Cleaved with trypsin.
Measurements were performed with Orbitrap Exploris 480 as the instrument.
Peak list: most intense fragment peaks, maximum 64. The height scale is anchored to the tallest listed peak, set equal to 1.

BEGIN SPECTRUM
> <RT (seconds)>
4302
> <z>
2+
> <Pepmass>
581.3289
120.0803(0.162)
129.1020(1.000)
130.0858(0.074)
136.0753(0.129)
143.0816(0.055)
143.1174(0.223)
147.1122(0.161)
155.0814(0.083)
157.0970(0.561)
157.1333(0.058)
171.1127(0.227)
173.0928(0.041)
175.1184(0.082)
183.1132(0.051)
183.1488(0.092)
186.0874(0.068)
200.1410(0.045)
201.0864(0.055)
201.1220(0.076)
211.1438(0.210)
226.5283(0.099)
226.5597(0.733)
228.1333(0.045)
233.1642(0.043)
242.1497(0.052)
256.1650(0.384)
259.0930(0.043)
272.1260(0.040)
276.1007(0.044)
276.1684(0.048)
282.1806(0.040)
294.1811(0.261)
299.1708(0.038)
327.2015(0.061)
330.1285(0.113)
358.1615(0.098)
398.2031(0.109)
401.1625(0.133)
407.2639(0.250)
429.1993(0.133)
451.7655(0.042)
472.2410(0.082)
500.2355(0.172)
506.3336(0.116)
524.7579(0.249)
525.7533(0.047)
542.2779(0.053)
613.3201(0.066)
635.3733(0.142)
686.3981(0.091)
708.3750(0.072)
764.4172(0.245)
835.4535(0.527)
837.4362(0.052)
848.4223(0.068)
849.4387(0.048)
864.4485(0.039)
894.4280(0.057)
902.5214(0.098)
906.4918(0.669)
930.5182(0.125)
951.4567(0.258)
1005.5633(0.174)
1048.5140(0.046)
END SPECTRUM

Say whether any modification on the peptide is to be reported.
No, none to report.

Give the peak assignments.
120.08 is Imm-F, 129.10 is a2, 130.09 is y1-NH3, 143.08 is int AA, 143.12 is int VA-CO, 147.11 is y1, 157.10 is b2, 171.11 is int VA, 173.09 is int AE-CO, 201.09 is int AE, 242.15 is int VAA, 256.17 is b3, 259.09 is int EE, 272.13 is int AAE, 276.17 is y2-H2O, 294.18 is y2, 327.20 is b4, 330.13 is int AEE, 358.16 is int EEV, 401.16 is int AAEE, 407.26 is y3, 429.20 is int AEEV, 506.33 is y4, 635.37 is y5, 764.42 is y6, 835.45 is y7, 906.49 is y8, 1005.56 is y9

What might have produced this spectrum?
GVVAAEEVLFK
Probability correct: 99%

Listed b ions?
b2, b3 and b4.

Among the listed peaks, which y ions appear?
y1, y2, y3, y4, y5, y6, y7, y8 and y9.